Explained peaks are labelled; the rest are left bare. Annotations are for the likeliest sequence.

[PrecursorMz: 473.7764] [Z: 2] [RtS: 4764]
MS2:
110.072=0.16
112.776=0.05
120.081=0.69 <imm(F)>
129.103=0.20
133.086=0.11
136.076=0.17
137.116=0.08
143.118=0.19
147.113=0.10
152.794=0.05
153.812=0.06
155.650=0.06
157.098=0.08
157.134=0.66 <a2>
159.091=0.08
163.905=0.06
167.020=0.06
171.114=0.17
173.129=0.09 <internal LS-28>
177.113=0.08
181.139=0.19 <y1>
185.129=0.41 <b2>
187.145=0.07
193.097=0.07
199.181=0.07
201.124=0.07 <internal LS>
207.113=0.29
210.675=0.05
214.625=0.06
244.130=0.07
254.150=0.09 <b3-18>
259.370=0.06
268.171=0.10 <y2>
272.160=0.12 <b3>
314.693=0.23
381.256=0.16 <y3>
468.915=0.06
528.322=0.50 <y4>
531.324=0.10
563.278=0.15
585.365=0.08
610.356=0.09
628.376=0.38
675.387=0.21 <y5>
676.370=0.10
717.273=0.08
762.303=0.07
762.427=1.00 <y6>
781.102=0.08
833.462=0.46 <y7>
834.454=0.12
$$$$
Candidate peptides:
1) LASFFLSR(+6) - near certain, 99%
Mods: a heavy SILAC label on R8 | Formula: C39[13C]6H69N11O11 | Explained intensity: 54% | Taxon: Homo sapiens | Residues the ladder does not order: none

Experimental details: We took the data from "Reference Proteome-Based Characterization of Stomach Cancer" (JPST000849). This sample is of Homo sapiens origin. Sample conditions: strain: SNU-1; material: cells; health: stomach cancer; fraction: fraction 7. Digestion enzyme: trypsin. For these measurements the instrument was Q Exactive and fragmentation was done by HCD.